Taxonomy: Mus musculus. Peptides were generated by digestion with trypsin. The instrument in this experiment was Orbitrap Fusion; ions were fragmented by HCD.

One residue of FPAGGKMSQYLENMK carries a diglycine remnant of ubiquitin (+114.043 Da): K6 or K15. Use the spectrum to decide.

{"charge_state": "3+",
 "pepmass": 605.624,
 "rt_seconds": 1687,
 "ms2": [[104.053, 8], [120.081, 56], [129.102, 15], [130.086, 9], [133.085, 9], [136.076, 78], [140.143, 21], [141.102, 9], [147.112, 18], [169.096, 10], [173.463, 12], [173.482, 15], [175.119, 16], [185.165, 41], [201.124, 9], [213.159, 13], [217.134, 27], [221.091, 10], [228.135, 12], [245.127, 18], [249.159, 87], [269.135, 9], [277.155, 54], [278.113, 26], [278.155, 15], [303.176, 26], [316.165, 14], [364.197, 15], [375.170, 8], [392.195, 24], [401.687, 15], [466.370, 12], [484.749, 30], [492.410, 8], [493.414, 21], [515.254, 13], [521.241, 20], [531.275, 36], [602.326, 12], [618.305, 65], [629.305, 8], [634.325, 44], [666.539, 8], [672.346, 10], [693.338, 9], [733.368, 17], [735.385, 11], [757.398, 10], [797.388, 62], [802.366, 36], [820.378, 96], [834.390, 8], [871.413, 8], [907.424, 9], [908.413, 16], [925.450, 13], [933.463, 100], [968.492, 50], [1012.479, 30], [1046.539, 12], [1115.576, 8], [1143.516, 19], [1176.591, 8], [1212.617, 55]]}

Judged by y(5) at 634.325, y(6) at 797.388 and y(8) at 1012.479, the fit is to K6 and not to K15. The location is K6: FPAGGK[+114.0429]MSQYLENMK.

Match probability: 0.99
Annotation: 147.112 y(1), 278.155 y(2), 392.195 y(3), 521.241 y(4), 634.325 y(5), 797.388 y(6), 925.450 y(7), 1012.479 y(8), 1143.516 y(9), 693.338 y(10) 2+, 834.390 y(14) 2+, 245.127 b(2), 316.165 b(3), 672.346 b(6), 129.102 y(1)-H2O, 130.086 y(1)-NH3, 375.170 y(3)-NH3, 907.424 y(7)-H2O, 908.413 y(7)-NH3, 217.134 a(2), 104.053 imm(M), 120.081 imm(F), 136.076 imm(Y)